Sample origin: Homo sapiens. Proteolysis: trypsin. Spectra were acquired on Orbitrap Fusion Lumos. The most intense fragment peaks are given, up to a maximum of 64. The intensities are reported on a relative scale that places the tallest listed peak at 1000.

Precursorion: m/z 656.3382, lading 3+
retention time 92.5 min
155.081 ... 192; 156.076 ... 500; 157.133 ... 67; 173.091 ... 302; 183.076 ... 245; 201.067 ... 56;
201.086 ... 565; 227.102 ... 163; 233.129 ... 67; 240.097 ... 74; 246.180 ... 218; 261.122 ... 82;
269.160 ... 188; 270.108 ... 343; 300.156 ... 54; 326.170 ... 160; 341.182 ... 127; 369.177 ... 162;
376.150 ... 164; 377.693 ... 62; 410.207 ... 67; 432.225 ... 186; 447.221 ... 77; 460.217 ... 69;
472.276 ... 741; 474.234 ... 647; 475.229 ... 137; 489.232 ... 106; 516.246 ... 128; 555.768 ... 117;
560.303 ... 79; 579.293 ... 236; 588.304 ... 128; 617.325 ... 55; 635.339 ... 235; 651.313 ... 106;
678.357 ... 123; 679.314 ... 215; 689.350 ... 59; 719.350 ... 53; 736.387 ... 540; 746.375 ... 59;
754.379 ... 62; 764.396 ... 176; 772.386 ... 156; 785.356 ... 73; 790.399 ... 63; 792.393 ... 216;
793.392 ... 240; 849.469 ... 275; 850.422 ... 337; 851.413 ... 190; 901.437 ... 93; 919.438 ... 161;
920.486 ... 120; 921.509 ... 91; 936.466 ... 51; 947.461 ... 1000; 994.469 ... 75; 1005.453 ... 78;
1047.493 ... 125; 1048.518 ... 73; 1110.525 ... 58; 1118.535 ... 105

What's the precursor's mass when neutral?
First m/z − 1.00728, then × 3: 1965.993 Da.

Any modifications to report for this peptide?
Nope.

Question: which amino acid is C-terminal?
Lysine, i.e. K.

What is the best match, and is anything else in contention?
LPYDVTTEQALTYPEVK
Probability: 98%

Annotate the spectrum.
472.28 y4; 736.39 y6; 849.47 y7; 635.34 y5; 246.18 y2; 376.15 int(PYD); 919.44 b8; 326.17 int(PEV); 772.39 b7-18; 588.30 b5; 1047.49 b9; 489.23 b4; 1118.54 b10; 901.44 b8-18; 790.40 b7; 689.35 b6; 617.33 y5-18

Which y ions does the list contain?
y2, y4, y5, y6 and y7.

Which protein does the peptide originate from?
Ras GTPase-activating-like protein IQGAP2 (IQGAP2, Q13576), residues 1025 to 1041.